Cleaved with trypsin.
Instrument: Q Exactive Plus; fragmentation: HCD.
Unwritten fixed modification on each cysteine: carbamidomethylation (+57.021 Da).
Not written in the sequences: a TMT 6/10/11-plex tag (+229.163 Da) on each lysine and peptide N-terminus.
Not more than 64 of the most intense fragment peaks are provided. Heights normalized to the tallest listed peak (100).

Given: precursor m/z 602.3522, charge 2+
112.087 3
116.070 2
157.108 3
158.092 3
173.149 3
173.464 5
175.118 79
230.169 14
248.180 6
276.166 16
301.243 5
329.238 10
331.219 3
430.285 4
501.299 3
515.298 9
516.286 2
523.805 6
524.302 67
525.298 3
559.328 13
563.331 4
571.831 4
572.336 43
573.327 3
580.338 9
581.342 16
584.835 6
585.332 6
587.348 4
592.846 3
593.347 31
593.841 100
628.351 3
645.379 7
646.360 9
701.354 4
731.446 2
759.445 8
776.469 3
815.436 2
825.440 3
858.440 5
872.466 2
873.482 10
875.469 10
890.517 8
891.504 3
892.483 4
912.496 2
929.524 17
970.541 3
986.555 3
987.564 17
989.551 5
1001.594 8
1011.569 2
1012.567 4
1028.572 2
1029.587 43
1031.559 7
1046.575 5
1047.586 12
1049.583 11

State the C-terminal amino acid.
R (arginine).

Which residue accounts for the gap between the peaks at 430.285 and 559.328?
It works out to 129.043, which fits glutamate (E) (residue mass 129.043).

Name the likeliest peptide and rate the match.
VTESINRR
Posterior probability: 99%

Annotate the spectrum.
| m/z | ion |
|---|---|
| 112.087 | imm(R-17) |
| 157.108 | y(1)-18 |
| 158.092 | y(1)-17 |
| 175.118 | y(1) |
| 230.169 | tag ion |
| 301.243 | a(1) |
| 329.238 | b(1) |
| 331.219 | y(2) |
| 430.285 | b(2) |
| 515.298 | b(7)(2+) |
| 559.328 | b(3) |
| 593.347 | parent-18(2+) |
| 593.841 | parent-17(2+) |
| 628.351 | b(4)-18 |
| 645.379 | y(5) |
| 646.360 | b(4) |
| 731.446 | a(5) |
| 759.445 | b(5) |
| 858.440 | y(7)-17 |
| 873.482 | b(6) |
| 875.469 | y(7) |
| 1001.594 | a(7) |
| 1011.569 | b(7)-18 |
| 1012.567 | b(7)-17 |
| 1029.587 | b(7) |